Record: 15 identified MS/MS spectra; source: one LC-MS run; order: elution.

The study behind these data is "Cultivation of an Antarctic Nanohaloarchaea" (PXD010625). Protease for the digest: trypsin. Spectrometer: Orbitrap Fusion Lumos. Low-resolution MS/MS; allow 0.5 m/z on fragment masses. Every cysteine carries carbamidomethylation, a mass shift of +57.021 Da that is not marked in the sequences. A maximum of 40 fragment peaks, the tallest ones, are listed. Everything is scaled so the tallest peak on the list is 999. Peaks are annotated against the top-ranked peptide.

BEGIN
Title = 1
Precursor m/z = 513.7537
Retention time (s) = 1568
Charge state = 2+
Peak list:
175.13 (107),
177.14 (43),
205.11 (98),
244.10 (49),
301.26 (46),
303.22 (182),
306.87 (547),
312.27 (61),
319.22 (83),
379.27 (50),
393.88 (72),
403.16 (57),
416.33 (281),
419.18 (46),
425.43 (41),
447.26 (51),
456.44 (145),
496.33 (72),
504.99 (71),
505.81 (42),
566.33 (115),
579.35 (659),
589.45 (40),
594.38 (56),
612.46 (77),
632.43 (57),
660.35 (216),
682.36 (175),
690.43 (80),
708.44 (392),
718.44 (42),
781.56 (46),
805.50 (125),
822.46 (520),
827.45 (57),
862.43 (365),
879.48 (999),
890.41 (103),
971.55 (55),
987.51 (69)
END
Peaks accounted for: 175.13 (y_1 +R), 303.22 (y_2 +Q), 416.33 (y_3 +I), 579.35 (y_4 +Y), 708.44 (y_5 +E), 822.46 (y_6 +N), 879.48 (y_7 +G), 205.11 (b_2 +FG), 319.22 (b_3 +N), 690.43 (y_5-18), 805.50 (y_6-17), 862.43 (y_7-17), 301.26 (b_3-18), 594.38 (b_5-17), 177.14 (a_2), 504.99 (precursor-18^2)
Proposed peptide: FGNEYIQR - 99%
Precursor error: -0.2 ppm
Explained intensity: 64%
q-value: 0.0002

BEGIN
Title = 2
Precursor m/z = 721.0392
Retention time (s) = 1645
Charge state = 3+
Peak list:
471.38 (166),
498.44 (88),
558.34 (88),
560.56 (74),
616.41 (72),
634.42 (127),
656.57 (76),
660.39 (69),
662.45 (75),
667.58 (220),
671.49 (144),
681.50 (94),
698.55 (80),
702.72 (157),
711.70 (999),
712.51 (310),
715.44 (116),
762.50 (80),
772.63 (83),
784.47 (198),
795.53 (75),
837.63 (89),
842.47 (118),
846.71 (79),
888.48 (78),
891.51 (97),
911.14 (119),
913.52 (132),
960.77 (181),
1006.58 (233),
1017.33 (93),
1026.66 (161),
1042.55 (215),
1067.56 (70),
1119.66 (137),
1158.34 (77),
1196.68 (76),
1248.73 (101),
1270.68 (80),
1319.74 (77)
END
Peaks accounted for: 471.38 (y_4), 634.42 (y_5 +Y), 762.50 (y_6 +K), 891.51 (y_7 +E), 1006.58 (y_8 +D), 1119.66 (y_9 +I), 560.56 (y_9^2), 1248.73 (y_10 +E), 1319.74 (y_11 +A), 660.39 (y_11^2), 846.71 (y_14^2 +ENE), 911.14 (y_15^2 +E), 960.77 (y_16^2 +V), 1017.33 (y_17^2 +L), 842.47 (b_7), 913.52 (b_8 +A), 1042.55 (b_9 +E), 1270.68 (b_11 +ID), 837.63 (y_14-18^2 or b_14-17^2), 715.44 (precursor-18^3)
Proposed peptide: KLVEENEAEIDEKYPNLK - 99%
Precursor error: +0.3 ppm
Explained intensity: 43%
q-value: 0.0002

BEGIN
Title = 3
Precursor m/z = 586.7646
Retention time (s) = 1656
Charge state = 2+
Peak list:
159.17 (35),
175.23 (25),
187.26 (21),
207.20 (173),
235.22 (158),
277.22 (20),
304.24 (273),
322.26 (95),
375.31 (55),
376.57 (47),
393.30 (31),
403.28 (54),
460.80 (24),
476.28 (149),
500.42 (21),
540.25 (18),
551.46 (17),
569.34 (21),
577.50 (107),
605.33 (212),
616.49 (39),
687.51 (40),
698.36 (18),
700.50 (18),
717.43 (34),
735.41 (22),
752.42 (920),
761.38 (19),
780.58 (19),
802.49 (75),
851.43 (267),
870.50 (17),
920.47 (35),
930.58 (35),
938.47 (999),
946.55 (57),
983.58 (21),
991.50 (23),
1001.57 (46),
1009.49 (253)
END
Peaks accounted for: 175.23 (y_1 +R), 476.28 (y_4 +GDE), 605.33 (y_5 +E), 752.42 (y_6 +F), 851.43 (y_7 +V), 938.47 (y_8 +S), 1009.49 (y_9 +A), 235.22 (b_2 +YA), 322.26 (b_3 +S), 735.41 (y_6-17), 920.47 (y_8-18), 460.80 (y_8-18^2), 991.50 (y_9-18), 403.28 (b_4-18), 207.20 (a_2), 393.30 (a_4), 304.24 (y_2 or b_3-18), 577.50 (precursor-18^2)
Proposed peptide: YASVFEGDER - 99%
Precursor error: +0.1 ppm
Explained intensity: 85%
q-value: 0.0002

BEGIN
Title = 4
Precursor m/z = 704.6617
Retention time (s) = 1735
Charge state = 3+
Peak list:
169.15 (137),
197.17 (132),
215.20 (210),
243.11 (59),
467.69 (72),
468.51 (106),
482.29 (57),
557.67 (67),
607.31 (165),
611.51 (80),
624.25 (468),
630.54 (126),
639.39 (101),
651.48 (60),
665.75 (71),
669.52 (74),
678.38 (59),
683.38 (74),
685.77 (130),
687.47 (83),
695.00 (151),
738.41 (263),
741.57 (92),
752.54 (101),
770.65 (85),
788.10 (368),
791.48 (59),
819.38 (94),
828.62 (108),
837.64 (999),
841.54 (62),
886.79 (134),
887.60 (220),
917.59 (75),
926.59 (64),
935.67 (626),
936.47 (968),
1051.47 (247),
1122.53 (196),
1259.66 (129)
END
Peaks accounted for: 607.31 (y_6), 738.41 (y_7 +M), 936.47 (y_9 +PT), 1051.47 (y_10 +D), 1122.53 (y_11 +A), 1259.66 (y_12 +H), 630.54 (y_12^2), 695.00 (y_13^2 +E), 752.54 (y_14^2 +D), 788.10 (y_15^2 +A), 837.64 (y_16^2 +V), 886.79 (y_17^2 +V), 935.67 (y_18^2 +P), 624.25 (y_18^3), 243.11 (b_2 +EI), 685.77 (y_13-18^2), 828.62 (y_16-18^2), 926.59 (y_18-18^2), 215.20 (a_2)
Proposed peptide: EIPVVADEHADPTMGSGCVK - 99%
Precursor error: -1.5 ppm
Explained intensity: 75%
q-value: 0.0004

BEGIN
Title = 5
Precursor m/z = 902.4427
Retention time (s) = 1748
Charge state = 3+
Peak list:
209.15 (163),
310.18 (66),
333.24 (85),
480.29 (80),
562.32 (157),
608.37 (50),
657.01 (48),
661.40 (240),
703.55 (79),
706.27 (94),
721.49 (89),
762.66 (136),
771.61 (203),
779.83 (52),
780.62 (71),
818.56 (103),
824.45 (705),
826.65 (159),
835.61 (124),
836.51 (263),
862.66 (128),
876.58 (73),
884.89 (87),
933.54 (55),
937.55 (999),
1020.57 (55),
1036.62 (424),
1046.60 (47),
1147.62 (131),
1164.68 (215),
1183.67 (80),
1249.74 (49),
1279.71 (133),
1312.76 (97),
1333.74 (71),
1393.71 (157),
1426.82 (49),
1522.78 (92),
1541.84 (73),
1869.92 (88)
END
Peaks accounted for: 333.24 (y_3 +ASR), 562.32 (y_5 +ND), 661.40 (y_6 +V), 824.45 (y_7 +Y), 937.55 (y_8 +I), 1036.62 (y_9 +V), 1164.68 (y_10 +Q), 1279.71 (y_11 +D), 1393.71 (y_12 +N), 1522.78 (y_13 +E), 1869.92 (y_16 +PSY), 209.15 (b_2 +AH), 310.18 (b_3 +T), 480.29 (b_5 +AV), 608.37 (b_6 +K), 721.49 (b_7 +I), 836.51 (b_8 +D), 933.54 (b_9 +P), 1020.57 (b_10 +S), 1183.67 (b_11 +Y), 1312.76 (b_12 +E), 657.01 (b_12^2), 1426.82 (b_13 +N), 1541.84 (b_14 +D), 771.61 (b_14^2), 835.61 (b_15^2 +Q), 884.89 (b_16^2 +V), 1147.62 (y_10-17), 703.55 (b_7-18), 818.56 (b_8-18), 826.65 (b_15-18^2)
Proposed peptide: AHTAVKIDPSYENDQVIYVNDASR - 99%
Precursor error: -1.1 ppm
Explained intensity: 88%
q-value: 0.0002

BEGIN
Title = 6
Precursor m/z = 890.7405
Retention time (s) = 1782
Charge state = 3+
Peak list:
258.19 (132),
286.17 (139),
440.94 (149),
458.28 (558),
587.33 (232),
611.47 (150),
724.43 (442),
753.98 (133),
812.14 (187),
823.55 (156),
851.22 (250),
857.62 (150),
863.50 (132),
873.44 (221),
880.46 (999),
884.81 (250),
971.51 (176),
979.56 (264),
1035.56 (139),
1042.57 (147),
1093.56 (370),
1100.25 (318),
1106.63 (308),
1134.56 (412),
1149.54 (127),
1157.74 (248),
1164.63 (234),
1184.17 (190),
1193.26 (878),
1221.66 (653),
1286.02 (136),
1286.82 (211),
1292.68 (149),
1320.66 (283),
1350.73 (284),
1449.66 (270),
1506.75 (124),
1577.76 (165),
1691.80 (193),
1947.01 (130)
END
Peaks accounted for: 458.28 (y_4), 587.33 (y_5 +E), 724.43 (y_6 +H), 823.55 (y_7 +V), 880.46 (y_8 +G), 440.94 (y_8^2), 979.56 (y_9 +V), 1093.56 (y_10 +N), 1164.63 (y_11 +A), 1221.66 (y_12 +G), 611.47 (y_12^2), 1350.73 (y_13 +E), 1100.25 (y_20^2), 1157.74 (y_21^2 +D), 1193.26 (y_22^2 +A), 1286.02 (y_23^2 +W), 286.17 (b_2 +VW), 971.51 (b_9), 1134.56 (b_10 +Y), 1320.66 (b_11 +W), 1449.66 (b_12 +E), 1506.75 (b_13 +G), 753.98 (b_13^2), 1577.76 (b_14 +A), 1691.80 (b_15 +N), 1947.01 (b_18 +VGV), 1042.57 (b_19^2 +H), 863.50 (y_8-17), 258.19 (a_2), 1292.68 (a_11), 1106.63 (a_10 or b_20^2), 1184.17 (b_22^2 or y_22-18^2), 884.81 (precursor-18^3)
Proposed peptide: VWADGDRGNYWEGANVGVHEPGER - 99%
Precursor error: -0.4 ppm
Explained intensity: 88%
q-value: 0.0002

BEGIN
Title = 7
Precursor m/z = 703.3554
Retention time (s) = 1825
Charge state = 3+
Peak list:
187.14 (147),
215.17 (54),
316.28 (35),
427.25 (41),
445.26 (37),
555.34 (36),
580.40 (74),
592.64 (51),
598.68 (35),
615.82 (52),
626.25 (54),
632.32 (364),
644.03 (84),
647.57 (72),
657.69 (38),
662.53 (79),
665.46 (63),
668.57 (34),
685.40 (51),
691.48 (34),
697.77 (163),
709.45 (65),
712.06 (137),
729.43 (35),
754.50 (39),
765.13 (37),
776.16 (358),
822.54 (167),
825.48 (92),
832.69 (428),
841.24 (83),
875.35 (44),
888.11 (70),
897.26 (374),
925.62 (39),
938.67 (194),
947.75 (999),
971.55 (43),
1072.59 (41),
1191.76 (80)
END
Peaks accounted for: 580.40 (y_4), 709.45 (y_5 +E), 822.54 (y_6 +L), 647.57 (y_10^2), 712.06 (y_11^2 +E), 776.16 (y_12^2 +K), 832.69 (y_13^2 +I), 897.26 (y_14^2 +E), 598.68 (y_14^3), 947.75 (y_15^2 +T), 632.32 (y_15^3), 215.17 (b_2 +DV), 316.28 (b_3 +T), 445.26 (b_4 +E), 971.55 (b_8), 644.03 (b_11^2 +EAD), 765.13 (b_13^2 +LE), 888.11 (y_14-18^2), 938.67 (y_15-18^2), 427.25 (b_4-18), 668.57 (b_6-18), 187.14 (a_2), 697.77 (precursor-18^3)
Proposed peptide: DVTEIKEREADLELYER - 99%
Precursor error: +0.5 ppm
Explained intensity: 81%
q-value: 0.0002

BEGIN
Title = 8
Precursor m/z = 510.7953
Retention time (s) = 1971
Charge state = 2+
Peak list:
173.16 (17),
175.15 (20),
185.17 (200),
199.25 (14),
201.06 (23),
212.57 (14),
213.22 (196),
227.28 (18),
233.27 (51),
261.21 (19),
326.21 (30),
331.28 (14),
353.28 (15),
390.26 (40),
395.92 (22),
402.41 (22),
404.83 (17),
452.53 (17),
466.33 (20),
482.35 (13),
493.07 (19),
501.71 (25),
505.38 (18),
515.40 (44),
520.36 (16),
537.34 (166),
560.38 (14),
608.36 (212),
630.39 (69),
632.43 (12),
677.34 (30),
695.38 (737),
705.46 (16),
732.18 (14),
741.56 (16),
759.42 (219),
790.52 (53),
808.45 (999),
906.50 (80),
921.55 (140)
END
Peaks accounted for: 175.15 (y_1 +R), 390.26 (y_3 +TN), 537.34 (y_4 +F), 608.36 (y_5 +A), 695.38 (y_6 +S), 808.45 (y_7 +L), 921.55 (y_8 +L), 213.22 (b_2 +VL), 326.21 (b_3 +L), 677.34 (y_6-18), 790.52 (y_7-18), 395.92 (y_7-18^2), 185.17 (a_2), 501.71 (precursor-18^2)
Proposed peptide: VLLSAFTNR - 99%
Precursor error: -0.3 ppm
Explained intensity: 78%
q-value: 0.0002

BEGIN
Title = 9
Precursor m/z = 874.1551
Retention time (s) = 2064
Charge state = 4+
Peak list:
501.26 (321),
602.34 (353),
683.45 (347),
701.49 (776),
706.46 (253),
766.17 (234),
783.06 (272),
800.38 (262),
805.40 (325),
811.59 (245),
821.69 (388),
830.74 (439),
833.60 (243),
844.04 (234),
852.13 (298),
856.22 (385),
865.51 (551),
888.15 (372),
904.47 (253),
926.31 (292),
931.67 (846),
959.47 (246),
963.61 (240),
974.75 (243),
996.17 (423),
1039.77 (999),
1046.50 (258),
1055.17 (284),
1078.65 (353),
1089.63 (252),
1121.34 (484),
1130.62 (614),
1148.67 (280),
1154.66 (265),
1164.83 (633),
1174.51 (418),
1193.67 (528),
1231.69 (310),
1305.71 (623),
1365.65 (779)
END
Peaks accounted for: 501.26 (y_5), 602.34 (y_6 +T), 701.49 (y_7 +V), 800.38 (y_8 +V), 963.61 (y_9 +Y), 1174.51 (y_11 +PN), 766.17 (y_14^2 +ERA), 888.15 (y_16^2 +DE), 931.67 (y_17^2 +S), 996.17 (y_18^2 +E), 1039.77 (y_19^2 +S), 1121.34 (y_20^2 +Y), 1164.83 (y_21^2 +S)
Proposed peptide: VFAAEFDDASLSYSESDEERAPNYVVTPTGAR - 90%
Precursor error: -1.3 ppm
Explained intensity: 40%
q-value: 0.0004

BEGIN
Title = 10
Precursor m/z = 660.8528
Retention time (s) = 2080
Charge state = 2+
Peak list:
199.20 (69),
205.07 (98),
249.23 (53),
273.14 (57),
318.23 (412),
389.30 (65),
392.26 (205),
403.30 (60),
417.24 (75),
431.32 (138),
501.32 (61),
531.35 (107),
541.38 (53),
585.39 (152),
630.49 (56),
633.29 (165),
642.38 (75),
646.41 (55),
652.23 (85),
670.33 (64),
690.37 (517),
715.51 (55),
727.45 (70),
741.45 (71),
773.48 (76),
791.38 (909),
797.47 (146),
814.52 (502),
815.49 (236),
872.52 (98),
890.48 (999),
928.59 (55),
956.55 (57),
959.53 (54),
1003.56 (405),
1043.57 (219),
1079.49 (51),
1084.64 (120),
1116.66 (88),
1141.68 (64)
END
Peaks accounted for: 633.29 (y_6), 690.37 (y_7 +G), 791.38 (y_8 +T), 890.48 (y_9 +V), 1003.56 (y_10 +I), 1116.66 (y_11 +L), 205.07 (b_2 +GF), 318.23 (b_3 +L), 431.32 (b_4 +I), 273.14 (y_3-18), 773.48 (y_8-18), 872.52 (y_9-18), 670.33 (b_7-18), 403.30 (a_4)
Proposed peptide: GFLIVTGPNMSGK - 99%
Precursor error: +0.2 ppm
Explained intensity: 59%
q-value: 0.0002

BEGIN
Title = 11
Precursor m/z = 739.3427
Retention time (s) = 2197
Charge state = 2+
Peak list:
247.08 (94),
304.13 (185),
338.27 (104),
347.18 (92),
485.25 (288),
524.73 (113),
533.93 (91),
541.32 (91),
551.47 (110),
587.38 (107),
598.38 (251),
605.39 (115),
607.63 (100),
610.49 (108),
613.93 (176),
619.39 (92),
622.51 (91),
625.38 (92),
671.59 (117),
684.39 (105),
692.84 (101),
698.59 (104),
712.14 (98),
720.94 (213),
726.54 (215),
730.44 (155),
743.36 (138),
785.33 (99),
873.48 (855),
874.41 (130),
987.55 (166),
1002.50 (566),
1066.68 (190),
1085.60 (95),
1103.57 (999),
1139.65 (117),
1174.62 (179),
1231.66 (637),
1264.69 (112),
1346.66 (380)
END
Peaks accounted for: 338.27 (y_2 +YR), 485.25 (y_3 +F), 598.38 (y_4 +I), 726.54 (y_5 +Q), 873.48 (y_6 +F), 1002.50 (y_7 +E), 1103.57 (y_8 +T), 1174.62 (y_9 +A), 1231.66 (y_10 +G), 1346.66 (y_11 +D), 247.08 (b_2 +MD), 304.13 (b_3 +G), 605.39 (b_6 +ATE), 1085.60 (y_8-18), 347.18 (a_4), 730.44 (precursor-18^2), 874.41 (y_6 M+1)
Proposed peptide: MDGATEFQIFYR - 99%
Precursor error: +0.1 ppm
Explained intensity: 66%
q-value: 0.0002

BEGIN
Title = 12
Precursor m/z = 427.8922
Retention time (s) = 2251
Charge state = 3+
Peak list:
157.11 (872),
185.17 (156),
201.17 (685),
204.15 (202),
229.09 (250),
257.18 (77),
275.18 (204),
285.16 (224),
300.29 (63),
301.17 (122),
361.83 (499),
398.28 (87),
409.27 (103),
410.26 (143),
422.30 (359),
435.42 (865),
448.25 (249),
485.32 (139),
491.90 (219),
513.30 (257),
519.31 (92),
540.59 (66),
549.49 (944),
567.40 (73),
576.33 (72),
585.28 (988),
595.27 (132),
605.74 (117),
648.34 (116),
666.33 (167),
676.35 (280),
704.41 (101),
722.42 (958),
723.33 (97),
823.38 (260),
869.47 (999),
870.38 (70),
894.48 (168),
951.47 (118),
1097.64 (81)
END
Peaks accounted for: 204.15 (y_2 +GK), 275.18 (y_3 +A), 422.30 (y_4 +F), 585.28 (y_5 +Y), 722.42 (y_6 +H), 361.83 (y_6^2), 869.47 (y_7 +F), 435.42 (y_7^2), 491.90 (y_8^2 +I), 1097.64 (y_9 +D), 549.49 (y_9^2), 605.74 (y_10^2 +I), 185.17 (b_2 +AI), 300.29 (b_3 +D), 257.18 (y_3-18), 567.40 (y_5-18), 157.11 (a_2), 723.33 (y_6 M+1), 870.38 (y_7 M+1)
Proposed peptide: AIDIFHYFAGK - 99%
Precursor error: -0.5 ppm
Explained intensity: 67%
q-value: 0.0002

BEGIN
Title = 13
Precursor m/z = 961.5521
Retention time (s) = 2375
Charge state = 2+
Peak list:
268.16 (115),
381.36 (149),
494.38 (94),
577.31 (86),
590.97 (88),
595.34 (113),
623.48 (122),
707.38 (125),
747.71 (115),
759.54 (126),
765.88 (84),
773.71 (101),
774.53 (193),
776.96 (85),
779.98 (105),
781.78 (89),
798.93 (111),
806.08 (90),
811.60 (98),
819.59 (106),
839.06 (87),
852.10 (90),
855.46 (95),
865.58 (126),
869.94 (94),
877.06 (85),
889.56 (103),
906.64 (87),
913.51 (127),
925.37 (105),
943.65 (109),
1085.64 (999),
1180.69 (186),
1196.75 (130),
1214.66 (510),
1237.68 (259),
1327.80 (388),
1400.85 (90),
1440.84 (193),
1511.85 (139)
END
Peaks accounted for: 774.53 (y_8), 889.56 (y_9 +D), 1085.64 (y_11 +PV), 1214.66 (y_12 +E), 1327.80 (y_13 +L), 1440.84 (y_14 +L), 1511.85 (y_15 +A), 806.08 (y_16^2 +V), 595.34 (b_6), 1196.75 (y_12-18), 577.31 (b_6-18), 819.59 (b_8-18), 906.64 (a_9)
Proposed peptide: LTPVALLEPVDVGGVTVSR - 99%
Precursor error: +0.6 ppm
Explained intensity: 51%
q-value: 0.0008

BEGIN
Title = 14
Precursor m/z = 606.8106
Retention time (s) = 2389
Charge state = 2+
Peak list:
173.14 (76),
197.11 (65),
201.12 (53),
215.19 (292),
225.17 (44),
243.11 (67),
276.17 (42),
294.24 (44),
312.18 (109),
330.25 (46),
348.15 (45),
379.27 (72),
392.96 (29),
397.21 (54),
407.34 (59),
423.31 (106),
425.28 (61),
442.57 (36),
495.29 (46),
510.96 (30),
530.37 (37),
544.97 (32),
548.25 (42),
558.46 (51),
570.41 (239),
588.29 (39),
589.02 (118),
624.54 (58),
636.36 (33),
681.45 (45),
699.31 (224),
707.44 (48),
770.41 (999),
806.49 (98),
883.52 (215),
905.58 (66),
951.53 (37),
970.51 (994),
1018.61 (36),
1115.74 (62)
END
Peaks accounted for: 276.17 (y_2 +EK), 423.31 (y_3 +F), 570.41 (y_4 +F), 699.31 (y_5 +E), 770.41 (y_6 +A), 883.52 (y_7 +I), 970.51 (y_8 +S), 243.11 (b_2 +EI), 330.25 (b_3 +S), 681.45 (y_5-18), 225.17 (b_2-18), 312.18 (b_3-18), 425.28 (b_4-18), 215.19 (a_2)
Proposed peptide: EISIAEFFEK - 99%
Precursor error: -0.6 ppm
Explained intensity: 72%
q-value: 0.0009

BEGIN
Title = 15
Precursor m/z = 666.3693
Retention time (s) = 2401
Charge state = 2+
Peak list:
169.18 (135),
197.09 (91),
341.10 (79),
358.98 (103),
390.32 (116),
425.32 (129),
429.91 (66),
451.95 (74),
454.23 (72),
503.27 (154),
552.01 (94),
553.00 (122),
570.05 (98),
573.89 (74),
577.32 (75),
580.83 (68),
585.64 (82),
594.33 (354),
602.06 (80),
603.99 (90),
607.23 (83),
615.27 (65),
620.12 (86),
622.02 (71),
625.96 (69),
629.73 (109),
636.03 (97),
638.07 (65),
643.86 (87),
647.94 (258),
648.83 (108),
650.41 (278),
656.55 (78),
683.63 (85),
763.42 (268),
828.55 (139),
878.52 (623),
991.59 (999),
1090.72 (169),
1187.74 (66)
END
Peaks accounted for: 390.32 (y_3 +SQR), 503.27 (y_4 +L), 650.41 (y_5 +F), 763.42 (y_6 +L), 878.52 (y_7 +D), 991.59 (y_8 +L), 1090.72 (y_9 +V), 1187.74 (y_10 +P), 594.33 (y_10^2), 638.07 (y_11^2 +S), 341.10 (b_4), 454.23 (b_5 +L)
Proposed peptide: GSPVLDLFLSQR - 99%
Precursor error: -0.3 ppm
Explained intensity: 54%
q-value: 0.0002